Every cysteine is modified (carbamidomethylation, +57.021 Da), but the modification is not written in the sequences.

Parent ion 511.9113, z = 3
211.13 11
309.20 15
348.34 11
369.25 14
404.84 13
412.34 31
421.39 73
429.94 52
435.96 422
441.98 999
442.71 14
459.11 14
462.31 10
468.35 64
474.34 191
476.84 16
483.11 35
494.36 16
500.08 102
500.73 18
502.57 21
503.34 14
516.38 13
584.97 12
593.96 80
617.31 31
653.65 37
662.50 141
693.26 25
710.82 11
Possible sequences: {"LPHSEESHTFHGR": "99%"}
Mods: none; Precursor mass error: +0.0 ppm; Share of listed intensity explained: 80%; Cleavages seen: 5 of 12; Protein: Uncharacterized protein (NWMN_2584, A0A0H3KAS3); Organism: Staphylococcus aureus; Stretches of unproven order: S4-E6, S7-H8, T9-R13
Fragment matches:
m/z 617.31: y5
m/z 421.39: y7^2 +SH
m/z 593.96: y10^2 +SEE
m/z 662.50: y11^2 +H
m/z 441.98: y11^3
m/z 474.34: y12^3 +P
m/z 693.26: b6
m/z 412.34: y7-H2O^2
m/z 435.96: y11-H2O^3

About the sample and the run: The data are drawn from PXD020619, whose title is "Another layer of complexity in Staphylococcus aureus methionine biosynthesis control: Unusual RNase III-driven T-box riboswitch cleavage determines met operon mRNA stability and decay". The sample was obtained from Staphylococcus aureus subsp. aureus str. Newman. Recorded for this sample: strain: Newman; material: cells; medium: chemically defined medium without methionine; treatment: methionine addition after methionine deprivation; dose: 10 mM methionine; time: 240 min after methionine addition; method: Orbitrap Elite, label-free. Digestion enzyme: trypsin. The data were collected using CID fragmentation. Expect fragment mass errors of up to 0.5 m/z.